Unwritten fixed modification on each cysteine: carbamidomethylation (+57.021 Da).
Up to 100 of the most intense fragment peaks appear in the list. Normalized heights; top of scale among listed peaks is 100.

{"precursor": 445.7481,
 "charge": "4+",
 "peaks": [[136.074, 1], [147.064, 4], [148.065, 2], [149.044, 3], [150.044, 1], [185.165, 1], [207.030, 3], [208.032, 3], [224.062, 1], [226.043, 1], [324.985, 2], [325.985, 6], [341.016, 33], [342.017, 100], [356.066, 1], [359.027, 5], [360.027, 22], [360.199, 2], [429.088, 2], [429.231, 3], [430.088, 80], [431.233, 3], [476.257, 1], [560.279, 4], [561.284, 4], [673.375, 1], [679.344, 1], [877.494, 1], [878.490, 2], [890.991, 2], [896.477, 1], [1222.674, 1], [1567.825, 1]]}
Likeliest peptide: VLSDAGHKVTVLEAANR
ID confidence: 90%
Lower-ranked matches: none
PTMs: none; Matched intensity: 4%; Bonds covered: 5 of 16; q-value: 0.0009; Protein: Amine oxidase (IL4I1, A0A8D0TQD1); Order taken from the database: V1-L2, S3-V11, A15-R17
Peak annotations:
- 185.165: a(2)
- 360.199: y(3)
- 431.233: y(4)
- 560.279: y(5)
- 673.375: y(6)
- 1567.825: y(15)

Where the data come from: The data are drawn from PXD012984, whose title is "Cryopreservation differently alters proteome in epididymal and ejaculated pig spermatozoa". This one is from Sus scrofa domesticus. Sample conditions: material: spermatozoa. Enzymatic digestion was performed using trypsin. Acquisition was done on TripleTOF 5600.